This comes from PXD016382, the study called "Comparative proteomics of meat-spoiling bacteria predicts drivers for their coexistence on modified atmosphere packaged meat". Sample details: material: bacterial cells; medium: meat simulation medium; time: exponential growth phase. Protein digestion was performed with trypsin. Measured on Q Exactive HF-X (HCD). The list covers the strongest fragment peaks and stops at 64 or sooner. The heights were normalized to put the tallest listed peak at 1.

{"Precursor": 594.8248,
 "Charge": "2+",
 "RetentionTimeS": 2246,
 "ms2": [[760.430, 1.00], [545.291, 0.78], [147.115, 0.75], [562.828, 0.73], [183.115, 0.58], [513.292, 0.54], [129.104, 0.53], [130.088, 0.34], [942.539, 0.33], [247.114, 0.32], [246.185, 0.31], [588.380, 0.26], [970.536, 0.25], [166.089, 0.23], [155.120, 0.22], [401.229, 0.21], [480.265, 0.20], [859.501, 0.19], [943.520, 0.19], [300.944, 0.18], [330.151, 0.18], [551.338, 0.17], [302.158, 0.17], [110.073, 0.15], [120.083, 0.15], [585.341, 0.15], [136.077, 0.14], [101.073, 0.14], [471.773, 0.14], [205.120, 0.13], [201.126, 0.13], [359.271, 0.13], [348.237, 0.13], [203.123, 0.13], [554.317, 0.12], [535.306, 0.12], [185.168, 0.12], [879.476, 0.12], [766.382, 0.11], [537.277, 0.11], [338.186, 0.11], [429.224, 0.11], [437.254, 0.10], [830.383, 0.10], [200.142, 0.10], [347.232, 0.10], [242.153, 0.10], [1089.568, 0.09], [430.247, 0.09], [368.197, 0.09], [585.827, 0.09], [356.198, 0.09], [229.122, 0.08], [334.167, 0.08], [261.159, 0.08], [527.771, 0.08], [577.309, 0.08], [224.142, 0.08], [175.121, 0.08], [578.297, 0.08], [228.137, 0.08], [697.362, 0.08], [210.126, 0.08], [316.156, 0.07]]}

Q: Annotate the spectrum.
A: 147.115 (y1+) | 246.185 (y2+) | 359.271 (y3+) | 588.380 (y5+) | 760.430 (y7+) | 859.501 (y8+) | 942.539 (y9+) | 471.773 (y9++) | 1089.568 (y10+) | 545.291 (y10++) | 247.114 (b2+) | 330.151 (b3+) | 429.224 (b4+) | 830.383 (b8+) | 129.104 (y1-H2O+) | 130.088 (y1-NH3+) | 513.292 (y10-CH4SO++) | 183.115 (b2-CH4SO+) | 537.277 (b6-CH4SO+) | 766.382 (b8-CH4SO+) | 879.476 (b9-CH4SO+) | 302.158 (a3+) | 401.229 (a4+) | 562.828 (p-CH4SO++) | 585.827 (p-H2O++) | 242.153 (internal QL) | 101.073 (imm(Q))

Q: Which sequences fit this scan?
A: VM[Oxidation]T[Dehydrated]VGDTQLVK, 0.90

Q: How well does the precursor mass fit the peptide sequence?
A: +11.0 ppm, based on a calculated m/z of 594.8183.

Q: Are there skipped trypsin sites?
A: Count: 0.

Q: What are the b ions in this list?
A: b2, b3, b4 and b8.